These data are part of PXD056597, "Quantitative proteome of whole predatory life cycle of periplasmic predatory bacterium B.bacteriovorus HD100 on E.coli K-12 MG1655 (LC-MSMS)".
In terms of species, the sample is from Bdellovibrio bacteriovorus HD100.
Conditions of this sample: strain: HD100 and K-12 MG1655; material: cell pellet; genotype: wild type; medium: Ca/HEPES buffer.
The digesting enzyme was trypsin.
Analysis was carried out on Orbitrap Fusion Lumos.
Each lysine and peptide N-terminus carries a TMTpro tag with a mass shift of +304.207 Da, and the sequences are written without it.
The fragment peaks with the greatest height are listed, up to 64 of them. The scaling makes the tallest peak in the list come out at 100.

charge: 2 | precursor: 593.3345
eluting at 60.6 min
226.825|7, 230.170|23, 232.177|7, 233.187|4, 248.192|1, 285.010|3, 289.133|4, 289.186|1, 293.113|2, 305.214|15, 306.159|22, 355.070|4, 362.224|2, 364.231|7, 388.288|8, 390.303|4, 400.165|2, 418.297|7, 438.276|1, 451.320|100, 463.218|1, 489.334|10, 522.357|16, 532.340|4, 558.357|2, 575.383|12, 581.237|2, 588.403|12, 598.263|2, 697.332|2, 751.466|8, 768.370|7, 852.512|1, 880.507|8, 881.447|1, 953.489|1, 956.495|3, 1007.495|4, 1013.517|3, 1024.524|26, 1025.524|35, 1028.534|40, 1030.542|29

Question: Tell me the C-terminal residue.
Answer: Arginine, written R.

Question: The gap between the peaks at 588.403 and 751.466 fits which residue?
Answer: Gap: 163.063 | Match: tyrosine (Y) | Residue mass: 163.063

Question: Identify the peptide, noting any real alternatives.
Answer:
1) IAVYEMR (0.99)

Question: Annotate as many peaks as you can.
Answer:
289.133 y2-17
305.214 cleaved tag
306.159 y2
390.303 a1
418.297 b1
489.334 b2
581.237 y4-17
588.403 b3
598.263 y4
697.332 y5
751.466 b4
768.370 y6
852.512 a5
880.507 b5